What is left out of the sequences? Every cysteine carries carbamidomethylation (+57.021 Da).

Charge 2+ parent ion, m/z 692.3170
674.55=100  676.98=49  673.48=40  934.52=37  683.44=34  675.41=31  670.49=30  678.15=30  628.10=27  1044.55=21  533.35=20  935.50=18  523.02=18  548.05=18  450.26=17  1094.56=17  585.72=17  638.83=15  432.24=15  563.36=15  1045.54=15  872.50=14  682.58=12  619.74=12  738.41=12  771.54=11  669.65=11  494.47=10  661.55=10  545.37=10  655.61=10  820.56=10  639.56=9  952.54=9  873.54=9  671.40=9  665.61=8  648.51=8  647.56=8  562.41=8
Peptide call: (fo)-TPLGDTTHTCPR
How sure: 70%
Also possible: T(fo)PLGDTTHTCPR 15%
These differ only in where the modification sits.
From protein: Immunoglobulin heavy constant gamma 3 (IGHG3, P01860)
Position in protein: 102-113
Neutral mass: 1382.619 Da
Annotated peaks under the best match: y3 432.24, y8++ 494.47, y9++ 523.02, y4 533.35, y11++ 628.10, y5 670.49, y5 M+1 671.40, precursor-H2O++ 683.44, y6 771.54, y7 872.50, y7 M+1 873.54, b9-H2O 934.52, b9-H2O M+1 935.50, b9 952.54, y9 1044.55, y9 M+1 1045.54, b10-H2O 1094.56

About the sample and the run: The sample was taken from Homo sapiens. The sample: material: carotid atherosclerotic plaque tissue; clinical group: carotid atherosclerosis; method: SDS-PAGE in-gel tryptic digest, label-free LC-MS/MS; fraction: gel band 9. The protease used was trypsin. Fragmentation type: CID. Fragments were measured at unit resolution, so match them within 0.5 m/z.